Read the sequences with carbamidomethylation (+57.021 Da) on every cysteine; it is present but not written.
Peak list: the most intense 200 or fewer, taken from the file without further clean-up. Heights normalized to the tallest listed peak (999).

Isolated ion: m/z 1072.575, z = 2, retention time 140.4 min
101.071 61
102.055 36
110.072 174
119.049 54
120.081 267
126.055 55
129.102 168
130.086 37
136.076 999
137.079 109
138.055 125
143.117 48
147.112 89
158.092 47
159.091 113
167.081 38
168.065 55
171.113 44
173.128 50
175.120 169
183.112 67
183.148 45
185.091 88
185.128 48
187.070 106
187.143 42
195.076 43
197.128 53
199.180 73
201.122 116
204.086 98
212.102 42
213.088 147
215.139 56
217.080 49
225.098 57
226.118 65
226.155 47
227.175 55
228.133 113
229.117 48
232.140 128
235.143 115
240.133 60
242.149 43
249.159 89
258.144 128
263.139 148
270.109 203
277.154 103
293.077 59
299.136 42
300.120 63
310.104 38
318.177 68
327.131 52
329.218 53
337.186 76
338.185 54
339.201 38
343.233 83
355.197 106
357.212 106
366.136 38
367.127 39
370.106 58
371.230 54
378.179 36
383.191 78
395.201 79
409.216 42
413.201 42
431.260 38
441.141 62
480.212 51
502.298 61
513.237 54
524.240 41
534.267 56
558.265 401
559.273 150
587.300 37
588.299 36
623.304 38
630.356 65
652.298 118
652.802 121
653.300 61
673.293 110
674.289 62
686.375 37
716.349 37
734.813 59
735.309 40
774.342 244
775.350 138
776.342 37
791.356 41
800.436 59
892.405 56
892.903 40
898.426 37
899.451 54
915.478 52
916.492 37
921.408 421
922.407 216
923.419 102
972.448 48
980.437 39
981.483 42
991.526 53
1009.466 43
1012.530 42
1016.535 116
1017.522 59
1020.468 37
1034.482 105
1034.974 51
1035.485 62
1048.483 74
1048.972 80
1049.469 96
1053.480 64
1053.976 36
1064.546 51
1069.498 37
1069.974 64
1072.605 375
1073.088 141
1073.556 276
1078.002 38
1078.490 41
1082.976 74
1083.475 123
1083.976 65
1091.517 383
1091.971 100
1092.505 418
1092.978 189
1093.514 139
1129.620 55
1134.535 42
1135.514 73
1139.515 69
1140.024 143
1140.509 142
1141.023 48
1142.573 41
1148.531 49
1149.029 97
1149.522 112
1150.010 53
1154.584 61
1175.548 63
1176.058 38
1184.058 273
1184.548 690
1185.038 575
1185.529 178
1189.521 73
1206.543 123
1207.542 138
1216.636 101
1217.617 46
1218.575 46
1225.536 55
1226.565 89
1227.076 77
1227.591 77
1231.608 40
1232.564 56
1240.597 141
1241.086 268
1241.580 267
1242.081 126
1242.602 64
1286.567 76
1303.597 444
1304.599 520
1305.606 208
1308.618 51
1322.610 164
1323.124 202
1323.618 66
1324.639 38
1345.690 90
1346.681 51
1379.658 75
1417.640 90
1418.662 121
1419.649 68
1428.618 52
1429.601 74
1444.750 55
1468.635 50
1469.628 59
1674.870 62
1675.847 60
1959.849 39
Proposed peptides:
  ISGLVTEVESLTDAVQALGNK (prob. 0.90)
PTMs: none
Monoisotopic mass: 2143.1372 Da
Intensity explained: 8%
Bond coverage: 15 of 20
Protein match: Isoform 2 of Inhibitor of nuclear factor kappa-B kinase-interacting protein (Ikbip, Q9DBZ1-2)
Residues: 179-199
Species: Mus musculus
Order not shown by the fragments: I1-S2, T6-E7, D13-V15, G19-N20
Annotated peaks: 101.071 immonium Q, 102.055 immonium E, 129.102 y1-H2O, 130.086 y1-NH3, 147.112 y1, 173.128 a2, 183.112 b2-H2O, 201.122 b2, 240.133 b3-H2O, 258.144 b3, 318.177 y3, 343.233 a4, 371.230 b4, 431.260 y4, 502.298 y5, 630.356 y6, 915.478 y9, 1016.535 y10, 1129.620 y11, 1216.636 y12, 1345.690 y13, 1444.750 y14, 1674.870 y16

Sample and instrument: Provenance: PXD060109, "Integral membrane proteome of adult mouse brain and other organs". Sample: Mus musculus. Recorded for this sample: genotype: wild type; material: bladder; extract: integral membrane fraction (carbonate-extracted); time: adult. Cleaved with trypsin.